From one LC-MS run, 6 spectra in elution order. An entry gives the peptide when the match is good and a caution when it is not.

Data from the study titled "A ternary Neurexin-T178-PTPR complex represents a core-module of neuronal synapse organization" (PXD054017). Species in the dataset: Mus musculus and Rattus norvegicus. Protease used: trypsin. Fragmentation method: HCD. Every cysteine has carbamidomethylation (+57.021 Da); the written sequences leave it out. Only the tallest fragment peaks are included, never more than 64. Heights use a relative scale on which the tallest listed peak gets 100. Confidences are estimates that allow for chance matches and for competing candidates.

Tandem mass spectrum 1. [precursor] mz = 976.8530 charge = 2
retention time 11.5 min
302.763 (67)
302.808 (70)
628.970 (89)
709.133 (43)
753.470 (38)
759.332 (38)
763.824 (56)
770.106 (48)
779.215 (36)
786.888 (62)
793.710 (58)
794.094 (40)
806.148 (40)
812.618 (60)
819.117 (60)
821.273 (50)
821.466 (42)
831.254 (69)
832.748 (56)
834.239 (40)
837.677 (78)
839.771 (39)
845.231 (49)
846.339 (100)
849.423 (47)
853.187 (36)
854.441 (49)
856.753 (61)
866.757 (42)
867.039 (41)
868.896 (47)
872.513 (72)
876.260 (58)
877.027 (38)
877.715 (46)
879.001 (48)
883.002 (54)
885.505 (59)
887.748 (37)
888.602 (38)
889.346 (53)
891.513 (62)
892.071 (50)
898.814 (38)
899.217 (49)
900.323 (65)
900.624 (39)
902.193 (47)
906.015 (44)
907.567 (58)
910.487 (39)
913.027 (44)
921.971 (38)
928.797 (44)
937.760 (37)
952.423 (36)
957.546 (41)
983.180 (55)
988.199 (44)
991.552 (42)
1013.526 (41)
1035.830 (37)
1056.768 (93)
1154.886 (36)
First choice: none found

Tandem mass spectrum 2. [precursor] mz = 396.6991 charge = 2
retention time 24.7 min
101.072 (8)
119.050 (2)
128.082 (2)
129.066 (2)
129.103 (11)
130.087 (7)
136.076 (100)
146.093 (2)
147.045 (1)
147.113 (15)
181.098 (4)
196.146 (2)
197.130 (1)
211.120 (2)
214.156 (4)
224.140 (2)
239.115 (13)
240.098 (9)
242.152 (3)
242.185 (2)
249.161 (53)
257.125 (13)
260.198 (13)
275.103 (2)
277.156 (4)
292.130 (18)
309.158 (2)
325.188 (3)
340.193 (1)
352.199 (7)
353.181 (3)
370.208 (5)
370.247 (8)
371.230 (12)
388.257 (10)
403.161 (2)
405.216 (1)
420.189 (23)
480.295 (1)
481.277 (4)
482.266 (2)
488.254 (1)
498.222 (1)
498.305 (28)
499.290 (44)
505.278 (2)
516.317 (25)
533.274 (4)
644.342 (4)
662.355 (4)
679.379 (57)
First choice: unknown

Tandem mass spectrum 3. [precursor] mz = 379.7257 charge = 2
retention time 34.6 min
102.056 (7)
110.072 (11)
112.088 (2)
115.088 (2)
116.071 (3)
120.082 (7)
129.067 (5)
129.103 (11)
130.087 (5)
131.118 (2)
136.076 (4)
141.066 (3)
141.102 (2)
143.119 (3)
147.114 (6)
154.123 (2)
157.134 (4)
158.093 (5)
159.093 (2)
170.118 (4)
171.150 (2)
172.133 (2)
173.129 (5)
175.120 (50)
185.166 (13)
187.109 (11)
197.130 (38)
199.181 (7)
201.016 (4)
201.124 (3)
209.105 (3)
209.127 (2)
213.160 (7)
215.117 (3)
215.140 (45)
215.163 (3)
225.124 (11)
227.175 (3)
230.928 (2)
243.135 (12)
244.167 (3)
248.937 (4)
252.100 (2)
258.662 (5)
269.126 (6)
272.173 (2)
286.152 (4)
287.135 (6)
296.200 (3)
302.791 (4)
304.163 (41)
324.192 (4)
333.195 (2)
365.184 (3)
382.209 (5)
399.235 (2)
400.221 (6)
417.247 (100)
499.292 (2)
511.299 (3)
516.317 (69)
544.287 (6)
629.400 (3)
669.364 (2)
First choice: ELVAQAK, weak
Labelled peaks:
147.11: y1
417.25: y4
209.13: y4++
516.32: y5
258.66: y5++
629.40: y6
243.14: b2
129.10: y1-H2O
130.09: y1-NH3
201.12: y2-NH3
399.24: y4-H2O
400.22: y4-NH3
499.29: y5-NH3
225.12: b2-H2O
324.19: b3-H2O
102.06: a1
215.14: a2
185.17: int(LV-CO)
213.16: int(LV)

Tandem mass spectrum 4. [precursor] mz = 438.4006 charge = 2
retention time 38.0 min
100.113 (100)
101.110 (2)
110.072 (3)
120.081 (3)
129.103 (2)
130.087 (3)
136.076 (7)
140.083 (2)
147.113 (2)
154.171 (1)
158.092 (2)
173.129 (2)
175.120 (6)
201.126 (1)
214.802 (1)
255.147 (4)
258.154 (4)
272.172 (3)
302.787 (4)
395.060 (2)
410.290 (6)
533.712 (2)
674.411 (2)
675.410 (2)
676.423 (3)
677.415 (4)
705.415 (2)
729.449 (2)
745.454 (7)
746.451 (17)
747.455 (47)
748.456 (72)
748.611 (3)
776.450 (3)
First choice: unassigned

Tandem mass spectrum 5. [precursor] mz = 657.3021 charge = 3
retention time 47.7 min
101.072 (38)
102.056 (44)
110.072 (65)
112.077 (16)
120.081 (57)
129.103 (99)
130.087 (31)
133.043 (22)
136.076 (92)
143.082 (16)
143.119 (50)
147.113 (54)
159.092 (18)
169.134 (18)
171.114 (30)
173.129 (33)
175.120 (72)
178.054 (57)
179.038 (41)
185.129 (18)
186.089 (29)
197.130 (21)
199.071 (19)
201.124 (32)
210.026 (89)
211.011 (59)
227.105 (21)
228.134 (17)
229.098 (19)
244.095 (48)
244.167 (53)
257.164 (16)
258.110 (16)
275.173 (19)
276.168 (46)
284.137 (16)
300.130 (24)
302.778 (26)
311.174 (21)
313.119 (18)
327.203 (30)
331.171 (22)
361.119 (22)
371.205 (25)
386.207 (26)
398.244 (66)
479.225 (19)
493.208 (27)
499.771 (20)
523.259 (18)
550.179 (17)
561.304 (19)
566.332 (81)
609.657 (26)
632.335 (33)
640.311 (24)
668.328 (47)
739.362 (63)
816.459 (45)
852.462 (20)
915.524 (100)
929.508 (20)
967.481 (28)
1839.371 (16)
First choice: ENLSACEAQDLATYEQK, very strong
Labelled peaks:
147.11: y1
275.17: y2
668.33: y5
739.36: y6
852.46: y7
967.48: y8
244.10: b2
129.10: y1-H2O
130.09: y1-NH3
257.16: y2-H2O
386.21: y3-H2O
102.06: a1
361.12: int(ACE)
101.07: imm(Q)
133.04: imm(C(cam))
136.08: imm(Y)

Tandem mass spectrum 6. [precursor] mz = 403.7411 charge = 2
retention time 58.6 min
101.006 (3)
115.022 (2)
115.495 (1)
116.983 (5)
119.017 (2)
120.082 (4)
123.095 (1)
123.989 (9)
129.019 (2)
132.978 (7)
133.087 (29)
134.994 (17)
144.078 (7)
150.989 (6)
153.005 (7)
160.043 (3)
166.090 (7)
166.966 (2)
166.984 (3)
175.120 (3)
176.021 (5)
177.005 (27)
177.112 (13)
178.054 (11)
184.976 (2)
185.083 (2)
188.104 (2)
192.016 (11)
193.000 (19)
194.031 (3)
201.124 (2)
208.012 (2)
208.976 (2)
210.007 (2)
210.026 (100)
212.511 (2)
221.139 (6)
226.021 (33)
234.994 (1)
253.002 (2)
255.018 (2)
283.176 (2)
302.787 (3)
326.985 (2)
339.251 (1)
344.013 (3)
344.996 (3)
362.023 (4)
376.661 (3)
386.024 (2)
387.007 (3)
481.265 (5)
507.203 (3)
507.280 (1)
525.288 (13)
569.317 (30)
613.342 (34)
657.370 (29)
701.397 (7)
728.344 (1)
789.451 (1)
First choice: no peptide assigned